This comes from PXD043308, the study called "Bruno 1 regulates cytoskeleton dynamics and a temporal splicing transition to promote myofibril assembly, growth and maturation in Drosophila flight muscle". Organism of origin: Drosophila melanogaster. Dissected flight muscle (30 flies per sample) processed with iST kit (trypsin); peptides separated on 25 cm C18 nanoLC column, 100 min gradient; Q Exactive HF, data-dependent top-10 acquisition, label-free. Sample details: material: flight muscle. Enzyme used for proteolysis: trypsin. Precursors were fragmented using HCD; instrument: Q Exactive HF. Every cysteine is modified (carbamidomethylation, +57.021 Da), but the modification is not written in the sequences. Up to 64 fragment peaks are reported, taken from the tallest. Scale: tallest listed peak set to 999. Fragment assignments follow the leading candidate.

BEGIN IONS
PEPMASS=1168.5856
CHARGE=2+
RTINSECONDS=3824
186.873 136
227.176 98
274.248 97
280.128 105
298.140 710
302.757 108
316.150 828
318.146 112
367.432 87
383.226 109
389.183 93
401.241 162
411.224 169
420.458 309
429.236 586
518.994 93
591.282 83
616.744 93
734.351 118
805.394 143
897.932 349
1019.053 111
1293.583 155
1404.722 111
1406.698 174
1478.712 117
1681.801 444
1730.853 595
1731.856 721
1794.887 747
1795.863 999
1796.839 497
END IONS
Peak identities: y6 (734.351) | y7 +A (805.394) | y11 (1293.583) | y12 +L (1406.698) | y16 (1794.887) | y16^2 (897.932) | b3 +ESV (316.150) | b4 +L (429.236) | y16-CH4SO (1730.853) | b3-H2O (298.140) | b4-H2O (411.224) | a4 (401.241) | internal-LI (227.176) | internal-PGY (318.146) | internal-PGYA (389.183) | y16-CH4SO iso1 (1731.856)
Hits:
  ESVLIPGYALNCTIASQQM[Oxidation]PK	90%
Modified residues: oxidation on M19
Chemical formula: C101H166N26O33S2
Calculated mass: 2335.1552 Da
Precursor mass error: +0.6 ppm
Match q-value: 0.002
Protein: T-complex protein 1 subunit alpha (CCT1, P12613)
Residues: 210-230
Residues the ladder does not order: E1-V3, P6-A9, N11-I14, S16-K21